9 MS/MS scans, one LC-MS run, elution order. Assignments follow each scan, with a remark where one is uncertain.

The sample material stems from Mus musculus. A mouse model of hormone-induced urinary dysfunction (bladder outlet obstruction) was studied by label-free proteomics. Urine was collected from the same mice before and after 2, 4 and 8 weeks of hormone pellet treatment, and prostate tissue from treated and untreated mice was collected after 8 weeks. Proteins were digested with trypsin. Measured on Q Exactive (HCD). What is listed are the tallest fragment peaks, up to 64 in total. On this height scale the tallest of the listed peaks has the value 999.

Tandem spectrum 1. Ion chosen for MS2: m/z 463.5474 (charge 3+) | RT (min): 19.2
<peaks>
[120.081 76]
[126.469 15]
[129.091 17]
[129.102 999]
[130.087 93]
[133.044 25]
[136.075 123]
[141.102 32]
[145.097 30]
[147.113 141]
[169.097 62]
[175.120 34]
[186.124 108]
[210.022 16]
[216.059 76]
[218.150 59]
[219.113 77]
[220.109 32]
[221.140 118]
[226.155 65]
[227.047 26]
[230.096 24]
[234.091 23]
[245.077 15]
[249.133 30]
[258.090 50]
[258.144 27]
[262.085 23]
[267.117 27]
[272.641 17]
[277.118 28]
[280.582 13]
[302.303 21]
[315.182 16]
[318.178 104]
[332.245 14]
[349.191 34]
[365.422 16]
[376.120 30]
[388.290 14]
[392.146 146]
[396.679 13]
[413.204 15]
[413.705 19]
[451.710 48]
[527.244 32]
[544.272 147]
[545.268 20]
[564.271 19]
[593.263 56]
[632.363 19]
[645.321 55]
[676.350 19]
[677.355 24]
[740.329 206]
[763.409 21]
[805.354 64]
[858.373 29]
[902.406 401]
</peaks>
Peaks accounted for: 175.120 [y_1], 318.178 [y_2], 544.272 [y_4], 272.641 [y_4^2], 645.321 [y_5], 805.354 [y_6], 902.406 [y_7], 451.710 [y_7^2], 262.085 [b_2], 527.244 [y_4-NH3], 234.091 [a_2], 133.044 [imm C(cam)]
First choice: TC[Carbamidomethyl]PKPC[Carbamidomethyl]TPEE[Methyl]R 85%; or anything else 15%
Precursor mass error: -1.5 ppm | Intensity explained: 24% | Source protein: Mucin-2 (Fcgbpl1, E9PVG8) | Precursor neutral mass: 1387.620 Da | Order taken from the database: T1-C2, P3-K4, P8-E9

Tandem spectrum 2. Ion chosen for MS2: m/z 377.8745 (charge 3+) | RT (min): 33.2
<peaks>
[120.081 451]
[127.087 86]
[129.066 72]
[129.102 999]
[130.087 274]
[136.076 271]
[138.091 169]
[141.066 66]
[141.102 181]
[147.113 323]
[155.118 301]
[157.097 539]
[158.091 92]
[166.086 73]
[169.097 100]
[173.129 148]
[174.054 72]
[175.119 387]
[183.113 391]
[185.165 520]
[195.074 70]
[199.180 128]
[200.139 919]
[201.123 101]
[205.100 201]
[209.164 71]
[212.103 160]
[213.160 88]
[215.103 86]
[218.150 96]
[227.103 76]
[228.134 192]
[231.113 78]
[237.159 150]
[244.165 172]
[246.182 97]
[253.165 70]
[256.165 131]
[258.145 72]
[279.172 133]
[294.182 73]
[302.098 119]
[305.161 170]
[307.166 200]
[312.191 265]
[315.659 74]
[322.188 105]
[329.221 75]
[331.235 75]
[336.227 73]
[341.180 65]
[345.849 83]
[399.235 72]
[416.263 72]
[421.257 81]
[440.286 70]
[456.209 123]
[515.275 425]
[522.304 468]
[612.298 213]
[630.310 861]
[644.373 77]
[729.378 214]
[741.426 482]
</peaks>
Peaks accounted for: 175.119 [y_1], 258.145 [b_2], 630.310 [b_5], 315.659 [b_5^2], 729.378 [b_6], 158.091 [y_1-NH3], 612.298 [b_5-H2O]
First choice: KEEKDVNLR via the M+1 peak 65%; or anything else 35%
Precursor neutral mass: 1130.602 Da (M+1 peak)

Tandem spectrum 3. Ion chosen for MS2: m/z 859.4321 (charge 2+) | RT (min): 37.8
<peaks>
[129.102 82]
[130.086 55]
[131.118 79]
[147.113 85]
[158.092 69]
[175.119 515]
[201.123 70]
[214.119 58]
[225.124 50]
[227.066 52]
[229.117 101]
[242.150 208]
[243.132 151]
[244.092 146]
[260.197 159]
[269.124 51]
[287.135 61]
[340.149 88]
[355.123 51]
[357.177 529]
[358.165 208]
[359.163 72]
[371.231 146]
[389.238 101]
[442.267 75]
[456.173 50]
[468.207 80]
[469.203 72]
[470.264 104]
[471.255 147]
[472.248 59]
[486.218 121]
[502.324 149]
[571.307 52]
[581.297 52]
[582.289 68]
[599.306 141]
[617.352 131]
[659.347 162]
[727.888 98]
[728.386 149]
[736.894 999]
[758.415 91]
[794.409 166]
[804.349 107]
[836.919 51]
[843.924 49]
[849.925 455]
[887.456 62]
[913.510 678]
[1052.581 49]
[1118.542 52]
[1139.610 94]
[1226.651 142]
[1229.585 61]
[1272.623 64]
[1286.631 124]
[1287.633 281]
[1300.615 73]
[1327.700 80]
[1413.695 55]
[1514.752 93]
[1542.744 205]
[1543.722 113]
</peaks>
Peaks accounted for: 175.119 [y_1], 913.510 [y_9], 736.894 [y_14^2], 794.409 [y_15^2], 804.349 [b_7], 1229.585 [b_12], 1300.615 [b_13], 1413.695 [b_14], 1542.744 [b_15], 158.092 [y_1-NH3], 287.135 [y_2-NH3], 471.255 [y_4-NH3], 1052.581 [y_10-NH3], 1139.610 [y_11-NH3], 1226.651 [y_12-NH3], 1327.700 [y_13-NH3], 727.888 [y_14-H2O^2], 728.386 [y_14-NH3^2], 227.066 [b_2-H2O], 355.123 [b_3-H2O], 456.173 [b_4-H2O], 1272.623 [a_13], 1514.752 [a_15], 849.925 [parent-H2O^2], 201.123 [int(SL)], 225.124 [int(LE-H2O)], 243.132 [int(LE)], 244.092 [int(DQ)]
First choice: EDQTSSRPGSLAALER via the M+1 peak 90%
Intensity explained: 55% | Source protein: Smoothelin (Smtn, Q921U8) | Precursor neutral mass: 1716.850 Da (M+1 peak) | Order taken from the database: Q3-R7, P8-A12

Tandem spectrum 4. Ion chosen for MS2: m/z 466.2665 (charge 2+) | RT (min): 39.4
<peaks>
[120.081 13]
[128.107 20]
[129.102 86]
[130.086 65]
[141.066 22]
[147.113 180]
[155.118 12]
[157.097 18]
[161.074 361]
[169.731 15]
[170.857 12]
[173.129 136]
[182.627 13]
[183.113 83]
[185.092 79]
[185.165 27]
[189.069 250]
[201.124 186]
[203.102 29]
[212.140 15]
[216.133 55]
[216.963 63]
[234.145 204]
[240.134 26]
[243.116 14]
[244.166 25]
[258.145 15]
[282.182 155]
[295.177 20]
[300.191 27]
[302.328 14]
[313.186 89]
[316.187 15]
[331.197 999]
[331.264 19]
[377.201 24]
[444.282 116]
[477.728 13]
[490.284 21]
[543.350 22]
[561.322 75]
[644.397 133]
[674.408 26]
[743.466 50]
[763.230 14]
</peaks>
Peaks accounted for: 147.113 [y_1], 234.145 [y_2], 331.197 [y_3], 444.282 [y_4], 543.350 [y_5], 644.397 [y_6], 743.466 [y_7], 189.069 [b_2], 129.102 [y_1-H2O], 130.086 [y_1-NH3], 216.133 [y_2-H2O], 313.186 [y_3-H2O], 161.074 [a_2], 157.097 [int(PS-CO)], 173.129 [int(VT-CO)], 183.113 [int(VT-H2O)], 185.092 [int(PS)], 201.124 [int(VT)], 282.182 [int(VTV-H2O)], 300.191 [int(VTV)]
First choice: GMVTVIPSK 99%
Precursor mass error: -2.6 ppm | Intensity explained: 85% | Source protein: Mucin-2 (Fcgbpl1, E9PVG8) | Precursor neutral mass: 930.518 Da | Order taken from the database: G1-M2

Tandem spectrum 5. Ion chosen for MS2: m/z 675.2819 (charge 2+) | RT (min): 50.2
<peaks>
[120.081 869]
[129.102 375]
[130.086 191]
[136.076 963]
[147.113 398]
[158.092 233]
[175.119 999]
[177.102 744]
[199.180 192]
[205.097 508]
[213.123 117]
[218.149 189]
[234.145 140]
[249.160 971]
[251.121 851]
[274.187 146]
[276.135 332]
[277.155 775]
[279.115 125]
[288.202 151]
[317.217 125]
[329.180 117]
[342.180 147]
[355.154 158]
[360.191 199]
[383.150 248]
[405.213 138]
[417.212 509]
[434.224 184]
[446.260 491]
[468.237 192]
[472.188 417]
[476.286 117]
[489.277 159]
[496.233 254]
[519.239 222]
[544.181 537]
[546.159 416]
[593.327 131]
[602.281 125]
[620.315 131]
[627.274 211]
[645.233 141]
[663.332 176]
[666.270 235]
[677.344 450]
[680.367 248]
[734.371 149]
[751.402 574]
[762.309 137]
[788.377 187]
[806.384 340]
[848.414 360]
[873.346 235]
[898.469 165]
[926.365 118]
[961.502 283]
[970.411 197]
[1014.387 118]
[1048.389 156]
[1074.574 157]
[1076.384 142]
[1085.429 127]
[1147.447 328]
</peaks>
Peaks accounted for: 175.119 [y_1], 274.187 [y_2], 489.277 [y_4], 620.315 [y_5], 677.344 [y_6], 806.384 [y_7], 205.097 [b_2], 276.135 [b_3], 544.181 [b_5], 1076.384 [b_10], 158.092 [y_1-NH3], 788.377 [y_7-H2O], 926.365 [y_8-NH3], 177.102 [a_2], 1048.389 [a_10], 666.270 [parent-H2O^2], 120.081 [imm F]
First choice: GFAMDEGMSQVR + a sodium ion in place of a proton (+21.982 Da) (site open) 90%
Precursor neutral mass: 1348.549 Da

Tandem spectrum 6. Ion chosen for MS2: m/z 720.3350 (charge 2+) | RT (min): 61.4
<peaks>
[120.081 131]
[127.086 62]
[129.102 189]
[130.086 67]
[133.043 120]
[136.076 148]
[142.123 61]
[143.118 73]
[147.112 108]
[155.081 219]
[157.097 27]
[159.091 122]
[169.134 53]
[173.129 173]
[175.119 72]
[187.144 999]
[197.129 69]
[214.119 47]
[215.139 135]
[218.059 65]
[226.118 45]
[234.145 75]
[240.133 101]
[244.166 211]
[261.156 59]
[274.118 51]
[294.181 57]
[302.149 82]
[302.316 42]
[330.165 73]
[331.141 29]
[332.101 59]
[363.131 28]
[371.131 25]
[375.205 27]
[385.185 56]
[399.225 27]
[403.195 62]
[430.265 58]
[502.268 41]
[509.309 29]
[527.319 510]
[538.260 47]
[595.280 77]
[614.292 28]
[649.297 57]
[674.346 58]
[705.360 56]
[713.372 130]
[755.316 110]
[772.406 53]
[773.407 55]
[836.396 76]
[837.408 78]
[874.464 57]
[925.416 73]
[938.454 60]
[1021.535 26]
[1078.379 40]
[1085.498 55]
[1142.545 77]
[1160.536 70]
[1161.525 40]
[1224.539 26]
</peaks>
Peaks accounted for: 147.112 [y_1], 244.166 [y_2], 705.360 [y_6], 836.396 [y_7], 1224.539 [y_10], 215.139 [b_2], 330.165 [b_3], 129.102 [y_1-H2O], 130.086 [y_1-NH3], 527.319 [y_5-CH4SO], 772.406 [y_7-CH4SO], 1160.536 [y_10-CH4SO], 197.129 [b_2-H2O], 187.144 [a_2], 363.131 [int(NTM[Oxidation])], 159.091 [imm W], 773.407 [y_7-CH4SO isotope]
First choice: TIDSWMNTM[Oxidation]VPK via the M+1 peak 85%; or anything else 15%
Intensity explained: 47% | Source protein: Glia-derived nexin (Serpine2, Q07235) | Precursor neutral mass: 1438.655 Da (M+1 peak) | Order taken from the database: T1-I2, S4-W5, N7-V10

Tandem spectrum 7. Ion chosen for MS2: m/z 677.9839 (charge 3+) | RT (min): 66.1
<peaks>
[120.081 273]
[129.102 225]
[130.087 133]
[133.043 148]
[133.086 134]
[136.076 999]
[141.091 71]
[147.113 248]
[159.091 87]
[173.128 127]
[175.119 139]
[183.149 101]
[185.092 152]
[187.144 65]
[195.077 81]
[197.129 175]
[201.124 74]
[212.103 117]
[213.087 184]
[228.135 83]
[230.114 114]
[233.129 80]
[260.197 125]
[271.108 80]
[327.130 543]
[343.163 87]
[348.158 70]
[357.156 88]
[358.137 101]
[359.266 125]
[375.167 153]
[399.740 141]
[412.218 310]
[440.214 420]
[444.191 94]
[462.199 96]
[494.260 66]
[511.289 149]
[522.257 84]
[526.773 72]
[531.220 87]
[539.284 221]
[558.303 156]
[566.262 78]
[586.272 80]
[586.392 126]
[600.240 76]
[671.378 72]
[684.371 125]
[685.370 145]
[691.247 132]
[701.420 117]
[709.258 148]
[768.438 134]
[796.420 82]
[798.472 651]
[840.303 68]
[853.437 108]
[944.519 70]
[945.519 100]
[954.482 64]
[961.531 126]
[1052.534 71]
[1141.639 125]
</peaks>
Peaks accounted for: 147.113 [y_1], 260.197 [y_2], 359.266 [y_3], 586.392 [y_5], 701.420 [y_6], 798.472 [y_7], 399.740 [y_7^2], 961.531 [y_8], 212.103 [b_2], 375.167 [b_3], 462.199 [b_4], 709.258 [b_6], 840.303 [b_7], 129.102 [y_1-H2O], 130.087 [y_1-NH3], 195.077 [b_2-NH3], 357.156 [b_3-H2O], 358.137 [b_3-NH3], 444.191 [b_4-H2O], 531.220 [b_5-H2O], 691.247 [b_6-H2O], 185.092 [int(PD-CO)], 213.087 [int(PD)], 228.135 [int(NI)], 230.114 [int(TQ)], 327.130 [int(PDN)], 343.163 [int(DNI)], 348.158 [int(PYS)], 440.214 [int(PDNI)], 539.284 [int(PDNIV)], 133.043 [imm C(cam)], 136.076 [imm Y]
First choice: NPYSSC[Carbamidomethyl]MTQYPDNIVLK via the M+2 peak 98%
Intensity explained: 63% | Source protein: TRPM8 channel-associated factor 3 (Tcaf3, Q6QR59) | Precursor neutral mass: 2030.930 Da (M+2 peak) | Order taken from the database: N1-P2, S5-C6, T8-Q9, N13-I14

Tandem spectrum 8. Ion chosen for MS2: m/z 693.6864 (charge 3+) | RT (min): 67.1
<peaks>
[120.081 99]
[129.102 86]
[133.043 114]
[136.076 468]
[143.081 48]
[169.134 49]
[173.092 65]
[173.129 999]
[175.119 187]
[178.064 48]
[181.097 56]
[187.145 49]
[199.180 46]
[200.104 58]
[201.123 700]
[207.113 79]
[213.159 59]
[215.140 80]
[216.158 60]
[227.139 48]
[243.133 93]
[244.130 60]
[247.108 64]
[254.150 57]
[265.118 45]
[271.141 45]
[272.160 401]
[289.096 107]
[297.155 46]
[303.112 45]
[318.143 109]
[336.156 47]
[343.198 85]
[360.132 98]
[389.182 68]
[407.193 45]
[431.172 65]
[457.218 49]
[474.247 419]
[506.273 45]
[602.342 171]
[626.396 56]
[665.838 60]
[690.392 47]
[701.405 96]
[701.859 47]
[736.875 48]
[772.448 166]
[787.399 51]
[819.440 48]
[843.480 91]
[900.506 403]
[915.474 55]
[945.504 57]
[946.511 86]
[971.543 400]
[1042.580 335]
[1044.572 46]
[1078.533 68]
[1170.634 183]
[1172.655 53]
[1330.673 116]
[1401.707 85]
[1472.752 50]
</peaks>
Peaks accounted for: 175.119 [y_1], 474.247 [y_3], 602.342 [y_4], 701.405 [y_5], 772.448 [y_6], 843.480 [y_7], 900.506 [y_8], 971.543 [y_9], 1042.580 [y_10], 1170.634 [y_11], 1330.673 [y_12], 665.838 [y_12^2], 1401.707 [y_13], 1472.752 [y_14], 736.875 [y_14^2], 787.399 [y_15^2], 201.123 [b_2], 272.160 [b_3], 343.198 [b_4], 457.218 [y_3-NH3], 254.150 [b_3-H2O], 173.129 [a_2], 143.081 [int(AA)], 173.092 [int(TA)], 200.104 [int(QA)], 244.130 [int(TAA)], 247.108 [int(YT-H2O)], 265.118 [int(YT)], 271.141 [int(QAA)], 289.096 [int(C[Carbamidomethyl]Q)], 303.112 [int(AAC[Carbamidomethyl])], 318.143 [int(AYT-H2O)], 336.156 [int(AYT)], 360.132 [int(AC[Carbamidomethyl]Q)], 407.193 [int(AAYT)], 431.172 [int(AAC[Carbamidomethyl]Q)], 133.043 [imm C(cam)], 136.076 [imm Y]
First choice: SLAAYTAAC[Carbamidomethyl]QAAGAAVKP[Oxidation]WR 50%; or SLAAYTAAC[Carbamidomethyl]QAAGAAVKPW[Oxidation]R 25%; or anything else 25%
The doubt is over which residue is modified.
Precursor neutral mass: 2078.037 Da

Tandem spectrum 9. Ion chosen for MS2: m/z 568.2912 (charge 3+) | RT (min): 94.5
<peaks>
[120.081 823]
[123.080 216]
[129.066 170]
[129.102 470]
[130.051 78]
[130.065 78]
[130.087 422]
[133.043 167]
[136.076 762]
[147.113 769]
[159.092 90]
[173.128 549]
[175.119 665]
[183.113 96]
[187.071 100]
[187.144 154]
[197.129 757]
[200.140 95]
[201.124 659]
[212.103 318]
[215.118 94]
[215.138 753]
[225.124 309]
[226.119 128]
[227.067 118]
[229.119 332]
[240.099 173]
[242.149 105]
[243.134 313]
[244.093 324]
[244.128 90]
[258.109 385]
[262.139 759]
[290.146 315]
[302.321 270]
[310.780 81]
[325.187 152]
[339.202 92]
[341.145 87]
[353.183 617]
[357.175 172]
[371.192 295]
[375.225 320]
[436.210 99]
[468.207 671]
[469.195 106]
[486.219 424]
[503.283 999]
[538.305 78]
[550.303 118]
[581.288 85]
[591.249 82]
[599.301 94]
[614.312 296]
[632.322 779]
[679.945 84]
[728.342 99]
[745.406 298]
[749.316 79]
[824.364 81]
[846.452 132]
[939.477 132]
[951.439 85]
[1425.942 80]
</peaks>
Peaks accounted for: 147.113 [y_1], 262.139 [y_2], 375.225 [y_3], 503.283 [y_5], 632.322 [y_6], 745.406 [y_7], 846.452 [y_8], 243.134 [b_2], 371.192 [b_3], 486.219 [b_4], 599.301 [b_5], 728.342 [b_6], 129.102 [y_1-H2O], 130.087 [y_1-NH3], 244.128 [y_2-H2O], 215.118 [y_4-NH3^2], 614.312 [y_6-H2O], 225.124 [b_2-H2O], 353.183 [b_3-H2O], 468.207 [b_4-H2O], 469.195 [b_4-NH3], 581.288 [b_5-H2O], 215.138 [a_2], 129.066 [int(GA)], 187.071 [int(EG)], 201.124 [int(DL-CO)], 229.119 [int(DL)], 240.099 [int(EQ-H2O)], 242.149 [int(LQ)], 244.093 [int(QD)], 258.109 [int(EQ)], 357.175 [int(LQD)]
First choice: ELQDLEQTLEGALDK via the M+1 peak 99%
Intensity explained: 62% | Source protein: Gasdermin-A (Gsdma, Q9EST1) | Precursor neutral mass: 1701.852 Da (M+1 peak) | Order taken from the database: E1-L2, G11-A12